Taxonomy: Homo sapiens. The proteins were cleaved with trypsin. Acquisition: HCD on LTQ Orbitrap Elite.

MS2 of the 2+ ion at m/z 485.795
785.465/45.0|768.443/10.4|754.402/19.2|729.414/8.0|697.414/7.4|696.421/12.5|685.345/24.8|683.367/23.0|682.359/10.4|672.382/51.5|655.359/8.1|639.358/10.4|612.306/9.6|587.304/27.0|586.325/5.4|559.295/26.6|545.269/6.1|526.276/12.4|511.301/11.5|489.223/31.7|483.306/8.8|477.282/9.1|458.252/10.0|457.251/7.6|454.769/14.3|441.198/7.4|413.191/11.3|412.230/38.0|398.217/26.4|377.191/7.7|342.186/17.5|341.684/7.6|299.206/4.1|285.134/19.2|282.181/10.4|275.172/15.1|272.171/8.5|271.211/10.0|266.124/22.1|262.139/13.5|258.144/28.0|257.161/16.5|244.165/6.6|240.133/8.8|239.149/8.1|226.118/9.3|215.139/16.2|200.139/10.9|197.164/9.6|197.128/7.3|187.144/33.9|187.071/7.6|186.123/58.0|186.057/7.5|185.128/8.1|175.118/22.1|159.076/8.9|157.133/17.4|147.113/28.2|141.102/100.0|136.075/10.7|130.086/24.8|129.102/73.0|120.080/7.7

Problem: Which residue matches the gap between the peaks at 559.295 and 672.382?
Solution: Spacing 113.087 -> leucine or isoleucine (L/I), residue mass 113.084.

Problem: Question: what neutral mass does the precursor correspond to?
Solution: The calculation (m/z − 1.00728) × 2 returns 969.575 Da.

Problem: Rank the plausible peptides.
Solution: (cam)-KLLFHQK, 90%

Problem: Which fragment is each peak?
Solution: 120.080 imm. F, 129.102 y1-H2O, 130.086 y1-NH3, 147.113 y1, 186.123 b1, 257.161 y2-H2O, 258.144 y2-NH3, 271.211 a2, 275.172 y2, 282.181 b2-NH3, 299.206 b2, 398.217 int. LFH, 412.230 y3, 413.191 int. FHQ, 477.282 precursor-NH3^2+, 511.301 int. LLFH, 526.276 int. LFHQ, 559.295 y4, 655.359 y5-NH3, 672.382 y5, 696.421 b5, 768.443 y6-NH3, 785.465 y6

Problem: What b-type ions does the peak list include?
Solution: b1, b2 and b5.

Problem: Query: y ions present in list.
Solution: y1, y2, y3, y4, y5 and y6.

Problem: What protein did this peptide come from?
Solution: Glucocorticoid receptor (NR3C1, P04150), residues 771 to 777.